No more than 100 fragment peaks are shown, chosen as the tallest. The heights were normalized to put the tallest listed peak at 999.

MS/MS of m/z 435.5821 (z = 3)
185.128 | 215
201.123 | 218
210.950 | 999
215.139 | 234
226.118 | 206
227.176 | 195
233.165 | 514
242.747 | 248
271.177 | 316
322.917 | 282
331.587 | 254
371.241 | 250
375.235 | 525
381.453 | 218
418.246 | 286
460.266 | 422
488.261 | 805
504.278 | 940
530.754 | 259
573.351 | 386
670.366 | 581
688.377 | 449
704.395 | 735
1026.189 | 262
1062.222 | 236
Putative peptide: RPSFISIESLR (confidence 99%)
Mods: none | Formula: C58H97N17O17 | Explained intensity: 50% | Bond coverage: 5 of 10 | Taxon: Chlorobaculum tepidum | Neutral mass: 1303.724 Da | Order not fixed by the main ion series: R1-F4, S9-R11
Fragment ions: 375.235 [y3+], 504.278 [y4+], 704.395 [y6+], 488.261 [b4+], 688.377 [b6+], 271.177 [y2-NH3+], 670.366 [b6-H2O+], 460.266 [a4+], 201.123 [int IS]

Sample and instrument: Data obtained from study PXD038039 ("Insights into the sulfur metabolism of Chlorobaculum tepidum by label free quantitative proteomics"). The material is from Chlorobaculum tepidum TLS. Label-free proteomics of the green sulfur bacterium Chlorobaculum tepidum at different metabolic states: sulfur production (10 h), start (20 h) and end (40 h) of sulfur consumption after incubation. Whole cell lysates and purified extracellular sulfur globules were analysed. Sample details: material: extracellular sulfur globules; time: 40 hours post incubation. The protease used was trypsin. Frag. method: HCD.